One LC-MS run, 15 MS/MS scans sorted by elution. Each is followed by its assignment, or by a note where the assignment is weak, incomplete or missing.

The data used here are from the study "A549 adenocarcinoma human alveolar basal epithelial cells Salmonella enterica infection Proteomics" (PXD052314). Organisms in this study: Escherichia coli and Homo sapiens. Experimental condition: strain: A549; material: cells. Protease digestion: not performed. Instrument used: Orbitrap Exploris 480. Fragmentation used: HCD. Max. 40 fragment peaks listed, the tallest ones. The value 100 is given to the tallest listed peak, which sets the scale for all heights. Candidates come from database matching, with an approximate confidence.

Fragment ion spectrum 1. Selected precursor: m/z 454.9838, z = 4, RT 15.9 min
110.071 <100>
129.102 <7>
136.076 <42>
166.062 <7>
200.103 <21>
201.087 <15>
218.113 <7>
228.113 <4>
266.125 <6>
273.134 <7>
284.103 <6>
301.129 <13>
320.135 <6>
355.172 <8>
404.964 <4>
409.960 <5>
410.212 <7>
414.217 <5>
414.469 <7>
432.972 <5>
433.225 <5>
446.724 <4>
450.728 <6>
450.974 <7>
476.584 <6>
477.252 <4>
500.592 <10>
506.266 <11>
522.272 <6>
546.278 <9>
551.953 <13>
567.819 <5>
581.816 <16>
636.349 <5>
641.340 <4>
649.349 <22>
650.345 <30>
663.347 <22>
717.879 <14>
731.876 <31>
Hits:
#1 YHSPARRFGGPVHHQA (0.90)
Interpreted peaks: 110.071 imm. H; 136.076 imm. Y; 200.103 y2-18; 201.087 y2-17; 218.113 y2; 266.125 internal HQ; 273.134 a2; 301.129 b2; 355.172 y3; 414.217 y15^4+; 414.469 y15^4+ iso1; 450.728 parent-17^4+; 450.974 parent-17^4+ iso1; 477.252 y13^3+; 506.266 y14^3+; 551.953 y15^3+; 663.347 b12^2+; 731.876 b13^2+

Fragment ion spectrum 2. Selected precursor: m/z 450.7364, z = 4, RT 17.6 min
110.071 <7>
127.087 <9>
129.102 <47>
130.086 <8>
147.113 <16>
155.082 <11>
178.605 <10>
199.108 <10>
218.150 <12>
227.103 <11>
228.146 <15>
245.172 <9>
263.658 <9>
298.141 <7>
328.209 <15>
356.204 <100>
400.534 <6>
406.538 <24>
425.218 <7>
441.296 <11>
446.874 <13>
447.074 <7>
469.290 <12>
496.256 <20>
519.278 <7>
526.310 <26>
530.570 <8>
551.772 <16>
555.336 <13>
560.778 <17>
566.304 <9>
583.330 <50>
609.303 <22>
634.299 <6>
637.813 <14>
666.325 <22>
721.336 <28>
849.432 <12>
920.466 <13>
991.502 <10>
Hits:
#1 RAQLGGPEAAKSDETAAK (0.99)
Interpreted peaks: 127.087 internal GP-28; 129.102 y1-18; 130.086 y1-17; 147.113 y1; 155.082 internal GP; 178.605 b3^2+; 199.108 internal PE-28; 218.150 y2; 227.103 internal PE; 228.146 b2; 263.658 b5^2+; 298.141 internal PEA; 328.209 a3; 356.204 b3; 406.538 y12^3+; 425.218 y8^2+; 441.296 a4; 469.290 b4; 496.256 y10^2+; 519.278 y5; 526.310 b5; 551.772 y11-18^2+; 555.336 a6; 560.778 y11^2+; 566.304 b6-17; 583.330 b6; 609.303 y12^2+; 634.299 y6; 637.813 y13^2+; 666.325 y14^2+; 721.336 y7; 849.432 y8; 920.466 y9; 991.502 y10

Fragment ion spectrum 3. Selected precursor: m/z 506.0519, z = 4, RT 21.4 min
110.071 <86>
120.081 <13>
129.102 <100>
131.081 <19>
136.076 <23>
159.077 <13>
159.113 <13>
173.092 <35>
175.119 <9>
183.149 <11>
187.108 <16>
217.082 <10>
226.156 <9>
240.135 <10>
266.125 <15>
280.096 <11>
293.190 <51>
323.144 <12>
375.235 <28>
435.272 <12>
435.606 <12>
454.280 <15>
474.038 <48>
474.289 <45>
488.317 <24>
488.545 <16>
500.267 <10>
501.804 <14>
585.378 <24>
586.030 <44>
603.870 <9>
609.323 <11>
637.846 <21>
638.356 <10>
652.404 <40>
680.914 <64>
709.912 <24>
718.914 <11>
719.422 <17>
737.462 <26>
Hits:
#1 AGHGPKLGPVTRKHPLVTR (0.99)
Interpreted peaks: 110.071 imm. H; 175.119 y1; 226.156 internal PK; 240.135 b8^3+; 266.125 b3; 293.190 y5^2+; 323.144 b4; 375.235 y3; 435.272 y11^3+; 435.606 y11^3+ iso1; 454.280 y12^3+; 474.038 y17^4+; 474.289 y17^4+ iso1; 488.317 y4; 501.804 parent-17^4+; 585.378 y5; 586.030 y16^3+; 603.870 y10^2+; 652.404 y11^2+; 680.914 y12^2+; 709.912 b14-18^2+; 718.914 b14^2+; 719.422 b14^2+ iso1; 737.462 y13^2+

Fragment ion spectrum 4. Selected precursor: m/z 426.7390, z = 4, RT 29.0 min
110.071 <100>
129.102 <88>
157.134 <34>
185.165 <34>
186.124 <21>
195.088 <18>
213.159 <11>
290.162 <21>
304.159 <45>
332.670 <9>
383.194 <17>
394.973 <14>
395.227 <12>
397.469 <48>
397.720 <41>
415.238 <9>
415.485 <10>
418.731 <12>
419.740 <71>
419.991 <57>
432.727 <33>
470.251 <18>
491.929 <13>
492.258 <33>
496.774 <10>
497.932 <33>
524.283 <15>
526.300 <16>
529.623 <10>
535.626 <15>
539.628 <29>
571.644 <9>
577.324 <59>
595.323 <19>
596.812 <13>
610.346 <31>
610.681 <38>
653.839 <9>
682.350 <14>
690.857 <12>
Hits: unidentified

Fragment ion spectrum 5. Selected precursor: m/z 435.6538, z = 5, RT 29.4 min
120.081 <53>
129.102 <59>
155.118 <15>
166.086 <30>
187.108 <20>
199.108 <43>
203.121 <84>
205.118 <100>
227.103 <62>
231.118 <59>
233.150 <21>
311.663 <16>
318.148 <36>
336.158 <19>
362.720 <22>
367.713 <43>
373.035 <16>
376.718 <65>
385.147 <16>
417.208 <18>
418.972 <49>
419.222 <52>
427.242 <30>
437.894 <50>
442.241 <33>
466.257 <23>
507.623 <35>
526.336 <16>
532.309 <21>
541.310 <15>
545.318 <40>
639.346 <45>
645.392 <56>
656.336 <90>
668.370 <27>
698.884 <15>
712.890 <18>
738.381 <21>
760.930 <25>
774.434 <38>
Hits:
#1 KNAGAVIGKGGKNIKALRTDY (0.90)
Interpreted peaks: 442.241 b5; 507.623 y14^3+; 541.310 b6; 545.318 y15^3+; 668.370 y12^2+; 738.381 y6; 760.930 y14^2+

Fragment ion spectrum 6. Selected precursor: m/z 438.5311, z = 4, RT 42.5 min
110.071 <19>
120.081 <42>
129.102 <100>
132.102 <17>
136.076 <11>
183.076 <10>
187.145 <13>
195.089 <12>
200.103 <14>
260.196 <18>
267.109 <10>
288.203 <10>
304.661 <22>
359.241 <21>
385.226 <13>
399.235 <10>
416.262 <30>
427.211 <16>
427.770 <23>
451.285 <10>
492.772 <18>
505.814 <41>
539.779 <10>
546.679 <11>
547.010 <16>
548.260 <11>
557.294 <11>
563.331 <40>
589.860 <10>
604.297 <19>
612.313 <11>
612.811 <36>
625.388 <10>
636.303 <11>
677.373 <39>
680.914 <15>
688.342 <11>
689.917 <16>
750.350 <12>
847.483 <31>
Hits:
#1 RSLRQQIKPAVTIKL (0.90)
Interpreted peaks: 132.102 y1; 187.145 y3^2+; 260.196 y2; 385.226 b6^2+; 505.814 b8^2+; 589.860 b10^2+; 680.914 b12-18^2+; 689.917 b12^2+
Probable co-eluting peptide: AQEHGLNFQRL, 3+, precursor 438.23. Ions: 200.103 b2; 288.203 y2; 416.262 y3; 563.331 y4; 677.373 y5; 750.350 b7; 847.483 y7

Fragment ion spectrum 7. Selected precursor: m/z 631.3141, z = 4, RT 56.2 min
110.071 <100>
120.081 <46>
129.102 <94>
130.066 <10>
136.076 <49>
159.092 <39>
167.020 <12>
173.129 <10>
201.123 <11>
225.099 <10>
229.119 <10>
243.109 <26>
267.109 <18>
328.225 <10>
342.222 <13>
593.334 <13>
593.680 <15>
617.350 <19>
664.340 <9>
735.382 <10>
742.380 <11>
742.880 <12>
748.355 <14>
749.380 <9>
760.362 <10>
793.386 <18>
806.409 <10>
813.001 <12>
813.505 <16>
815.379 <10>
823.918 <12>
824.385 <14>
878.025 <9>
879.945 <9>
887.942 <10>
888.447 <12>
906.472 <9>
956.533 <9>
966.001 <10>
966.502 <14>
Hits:
#1 KMLDM[+15.9949]LKQTGRPEMVVGWYHS (0.30)
#2 KM[+15.9949]LDMLKQTGRPEMVVGWYHS (0.20)
#3 KMLDMLKQTGRPEM[+15.9949]VVGWYHS (0.10)
Same sequence; the site is what is uncertain.
Interpreted peaks, taking the likeliest candidate: 110.071 imm. H; 136.076 imm. Y; 159.092 imm. W; 225.099 y2-18; 243.109 y2; 748.355 y6; 806.409 b20^3+; 815.379 y14-17^2+; 887.942 b15^2+; 888.447 b15^2+ iso1; 966.001 b17^2+; 966.502 b17^2+ iso1

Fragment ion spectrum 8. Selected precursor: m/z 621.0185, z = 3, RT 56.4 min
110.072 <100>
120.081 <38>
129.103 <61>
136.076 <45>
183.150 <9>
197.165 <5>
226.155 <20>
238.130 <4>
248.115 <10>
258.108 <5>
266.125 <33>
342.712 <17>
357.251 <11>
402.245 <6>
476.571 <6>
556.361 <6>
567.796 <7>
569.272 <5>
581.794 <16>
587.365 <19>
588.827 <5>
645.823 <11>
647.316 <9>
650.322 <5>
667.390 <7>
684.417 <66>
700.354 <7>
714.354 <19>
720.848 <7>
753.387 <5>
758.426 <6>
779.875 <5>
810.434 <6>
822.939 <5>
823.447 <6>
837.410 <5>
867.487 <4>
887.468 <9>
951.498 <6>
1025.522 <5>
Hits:
#1 KIADMGHLKYYLAPKI (0.60)
Interpreted peaks: 110.072 imm. H; 136.076 imm. Y; 357.251 y3; 810.434 y14^2+; 867.487 y7

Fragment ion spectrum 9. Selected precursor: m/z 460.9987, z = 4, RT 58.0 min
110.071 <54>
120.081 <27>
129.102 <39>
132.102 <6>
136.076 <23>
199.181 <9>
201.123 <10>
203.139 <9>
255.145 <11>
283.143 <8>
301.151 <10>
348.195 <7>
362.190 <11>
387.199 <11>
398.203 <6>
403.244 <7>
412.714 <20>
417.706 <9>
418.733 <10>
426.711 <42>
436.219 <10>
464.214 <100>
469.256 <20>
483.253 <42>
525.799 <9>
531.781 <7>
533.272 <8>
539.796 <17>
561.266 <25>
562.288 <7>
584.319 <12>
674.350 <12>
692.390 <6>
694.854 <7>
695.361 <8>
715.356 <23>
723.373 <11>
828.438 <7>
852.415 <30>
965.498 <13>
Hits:
#1 KGDYPLEAVRMQHLIA (0.90)
Interpreted peaks: 110.071 imm. H; 136.076 imm. Y; 203.139 y2; 283.143 b3-18; 301.151 b3; 436.219 a4; 464.214 b4; 533.272 a5; 561.266 b5; 584.319 y10^2+; 674.350 b6; 694.854 b12^2+; 695.361 y6-17; 828.438 y14^2+

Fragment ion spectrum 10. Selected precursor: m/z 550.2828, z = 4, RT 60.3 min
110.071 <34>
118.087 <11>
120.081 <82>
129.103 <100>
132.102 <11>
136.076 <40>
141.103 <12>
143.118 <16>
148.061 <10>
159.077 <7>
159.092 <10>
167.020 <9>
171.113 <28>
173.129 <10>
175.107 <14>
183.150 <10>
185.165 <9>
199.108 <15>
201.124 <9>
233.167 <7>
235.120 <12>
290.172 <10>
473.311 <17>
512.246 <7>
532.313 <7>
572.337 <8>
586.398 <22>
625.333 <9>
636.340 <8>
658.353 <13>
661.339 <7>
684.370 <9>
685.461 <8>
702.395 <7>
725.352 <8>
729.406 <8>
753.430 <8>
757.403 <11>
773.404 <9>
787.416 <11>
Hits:
#1 KKYSEIEEFYQKLSSRY (0.90)
Interpreted peaks: 120.081 imm. F; 129.103 b2^2+; 136.076 imm. Y; 173.129 internal LS-28; 201.124 internal LS; 512.246 y4; 625.333 y5; 636.340 b5; 725.352 y11^2+; 753.430 y6

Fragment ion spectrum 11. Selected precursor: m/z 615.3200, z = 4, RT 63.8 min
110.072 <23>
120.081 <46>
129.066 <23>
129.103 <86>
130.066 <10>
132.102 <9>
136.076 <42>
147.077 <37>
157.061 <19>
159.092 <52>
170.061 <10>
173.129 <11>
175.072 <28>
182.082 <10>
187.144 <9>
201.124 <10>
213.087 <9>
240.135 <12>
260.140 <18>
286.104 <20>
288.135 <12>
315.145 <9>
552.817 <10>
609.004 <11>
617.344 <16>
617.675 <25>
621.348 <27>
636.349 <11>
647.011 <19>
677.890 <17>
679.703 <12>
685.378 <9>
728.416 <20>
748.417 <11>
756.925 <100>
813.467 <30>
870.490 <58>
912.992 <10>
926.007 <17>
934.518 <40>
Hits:
#1 SSETWQNLGTLHRLAQAGYRAV (0.99)
Interpreted peaks: 110.072 imm. H; 129.066 internal AG; 136.076 imm. Y; 147.077 a2; 157.061 b2-18; 159.092 imm. W; 175.072 b2; 260.140 internal TW-28; 286.104 b3-18; 288.135 internal TW; 315.145 internal WQ; 552.817 y10^2+; 621.348 y11^2+; 636.349 y6; 677.890 y12^2+; 685.378 y18^3+; 728.416 y13^2+; 748.417 y14-17^2+; 756.925 y14^2+; 813.467 y15^2+; 870.490 y16^2+; 926.007 y17-17^2+; 934.518 y17^2+

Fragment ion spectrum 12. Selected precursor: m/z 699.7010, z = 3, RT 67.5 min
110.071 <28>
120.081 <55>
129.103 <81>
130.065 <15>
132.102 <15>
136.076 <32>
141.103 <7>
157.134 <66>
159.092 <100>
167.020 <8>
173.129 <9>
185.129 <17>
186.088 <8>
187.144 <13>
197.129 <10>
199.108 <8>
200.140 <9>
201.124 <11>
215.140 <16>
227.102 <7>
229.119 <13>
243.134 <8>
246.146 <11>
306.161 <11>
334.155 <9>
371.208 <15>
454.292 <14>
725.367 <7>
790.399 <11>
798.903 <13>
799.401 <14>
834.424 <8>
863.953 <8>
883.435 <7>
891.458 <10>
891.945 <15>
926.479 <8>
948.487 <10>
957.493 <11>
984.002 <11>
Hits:
#1 ALWFFKNDKSKTWQANL (0.90)
Interpreted peaks: 120.081 imm. F; 132.102 y1; 157.134 a2; 159.092 imm. W; 185.129 b2; 186.088 internal AN; 229.119 y2-17; 246.146 y2; 306.161 internal WF-28; 334.155 internal WF; 371.208 b3; 863.953 y14^2+; 926.479 b15^2+; 948.487 y15-17^2+

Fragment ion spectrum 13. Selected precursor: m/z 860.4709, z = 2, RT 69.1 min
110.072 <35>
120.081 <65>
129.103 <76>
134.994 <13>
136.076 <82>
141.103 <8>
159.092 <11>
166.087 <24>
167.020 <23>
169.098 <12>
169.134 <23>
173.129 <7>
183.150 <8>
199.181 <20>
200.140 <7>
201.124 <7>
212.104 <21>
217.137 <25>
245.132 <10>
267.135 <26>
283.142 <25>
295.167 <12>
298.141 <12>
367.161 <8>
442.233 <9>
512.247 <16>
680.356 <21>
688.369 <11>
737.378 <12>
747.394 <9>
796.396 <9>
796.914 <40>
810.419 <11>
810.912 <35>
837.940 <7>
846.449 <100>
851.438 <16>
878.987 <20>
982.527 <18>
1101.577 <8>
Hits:
#1 LIPNATQPESKVFYL (0.90)
Interpreted peaks: 120.081 imm. F; 136.076 imm. Y; 199.181 a2; 283.142 internal PNA; 295.167 y2; 442.233 y3; 512.247 internal PNATQ; 688.369 internal PESKVF; 747.394 y13^2+; 982.527 y8

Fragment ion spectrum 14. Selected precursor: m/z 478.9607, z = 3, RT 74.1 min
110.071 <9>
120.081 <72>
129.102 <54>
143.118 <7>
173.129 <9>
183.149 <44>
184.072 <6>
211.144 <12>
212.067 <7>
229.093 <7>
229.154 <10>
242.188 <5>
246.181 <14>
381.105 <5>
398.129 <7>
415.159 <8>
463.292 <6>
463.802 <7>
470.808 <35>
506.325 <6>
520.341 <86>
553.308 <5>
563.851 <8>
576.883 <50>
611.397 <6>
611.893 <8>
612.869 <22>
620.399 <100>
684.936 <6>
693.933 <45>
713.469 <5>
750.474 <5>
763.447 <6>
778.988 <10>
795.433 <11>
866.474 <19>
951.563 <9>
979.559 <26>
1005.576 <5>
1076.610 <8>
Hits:
#1 PLPRLADLEALKV (0.90)
Interpreted peaks: 183.149 a2; 211.144 b2; 229.154 y2-17; 246.181 y2; 612.869 y11^2+; 763.447 b7; 1005.576 b9; 1076.610 b10

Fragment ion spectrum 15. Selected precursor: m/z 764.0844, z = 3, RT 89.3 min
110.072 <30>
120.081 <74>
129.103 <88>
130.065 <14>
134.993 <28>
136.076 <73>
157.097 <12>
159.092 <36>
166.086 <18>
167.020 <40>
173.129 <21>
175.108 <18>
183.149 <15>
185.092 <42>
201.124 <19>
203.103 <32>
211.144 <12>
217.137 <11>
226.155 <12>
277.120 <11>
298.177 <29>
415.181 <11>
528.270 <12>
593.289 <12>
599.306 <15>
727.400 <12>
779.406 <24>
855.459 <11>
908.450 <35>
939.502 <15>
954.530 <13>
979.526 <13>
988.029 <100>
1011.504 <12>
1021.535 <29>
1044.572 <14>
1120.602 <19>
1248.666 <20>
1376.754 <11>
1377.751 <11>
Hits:
#1 TTIPSTELAKQVIEYARQLE (0.90)
Interpreted peaks: 136.076 imm. Y; 175.108 a2; 183.149 internal IP-28; 185.092 b2-18; 203.103 b2; 211.144 internal IP; 298.177 b3-18; 415.181 internal PSTE; 528.270 internal PSTEL; 599.306 internal PSTELA; 779.406 y6; 908.450 y7; 939.502 y16^2+; 979.526 y17-17^2+; 988.029 y17^2+; 1021.535 y8; 1044.572 y18^2+; 1120.602 y9; 1248.666 y10; 1376.754 y11; 1377.751 y11 iso1